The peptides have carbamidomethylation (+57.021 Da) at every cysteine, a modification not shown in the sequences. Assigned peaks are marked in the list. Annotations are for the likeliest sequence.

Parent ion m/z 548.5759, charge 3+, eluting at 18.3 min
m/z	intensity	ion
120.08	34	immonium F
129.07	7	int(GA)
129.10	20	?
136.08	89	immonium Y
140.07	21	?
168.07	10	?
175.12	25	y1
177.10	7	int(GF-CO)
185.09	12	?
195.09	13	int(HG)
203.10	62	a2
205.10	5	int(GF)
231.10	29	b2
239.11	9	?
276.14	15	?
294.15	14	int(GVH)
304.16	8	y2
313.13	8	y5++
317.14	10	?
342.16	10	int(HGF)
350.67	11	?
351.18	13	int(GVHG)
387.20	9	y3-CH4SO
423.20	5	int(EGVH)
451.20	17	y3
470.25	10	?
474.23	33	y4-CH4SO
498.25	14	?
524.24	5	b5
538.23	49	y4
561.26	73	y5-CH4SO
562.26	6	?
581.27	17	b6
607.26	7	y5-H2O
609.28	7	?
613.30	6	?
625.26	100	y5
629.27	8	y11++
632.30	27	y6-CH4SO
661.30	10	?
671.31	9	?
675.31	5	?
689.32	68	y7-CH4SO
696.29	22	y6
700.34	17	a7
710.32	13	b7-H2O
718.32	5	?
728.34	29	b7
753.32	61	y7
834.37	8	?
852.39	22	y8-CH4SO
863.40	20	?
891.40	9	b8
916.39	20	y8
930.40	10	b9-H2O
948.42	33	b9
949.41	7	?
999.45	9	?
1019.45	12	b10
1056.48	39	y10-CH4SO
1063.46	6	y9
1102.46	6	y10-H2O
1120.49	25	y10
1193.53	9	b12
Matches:
#1 TEGVHGFYGASSM[Oxidation]ER - 99%
Monoisotopic mass: 1642.7046 Da | Precursor error: +0.8 ppm | Share of listed intensity explained: 83% | Bond coverage: 12 of 14 | From protein: TIM-barrel domain-containing protein (SMACR_01552, A0A8S9A5B7) | Location: 246-260 | Order not shown by the fragments: T1-E2, G3-V4

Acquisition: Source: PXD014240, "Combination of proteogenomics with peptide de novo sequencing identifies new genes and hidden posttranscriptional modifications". The sample was sourced from Sordaria macrospora. Experimental condition: strain: R19027 (wild type); genotype: wild type; genome: PRJNA391581; material: mycelium; time: 7 days; medium: BMM liquid medium; method: trypsin digestion, pH 8. Enzyme: trypsin.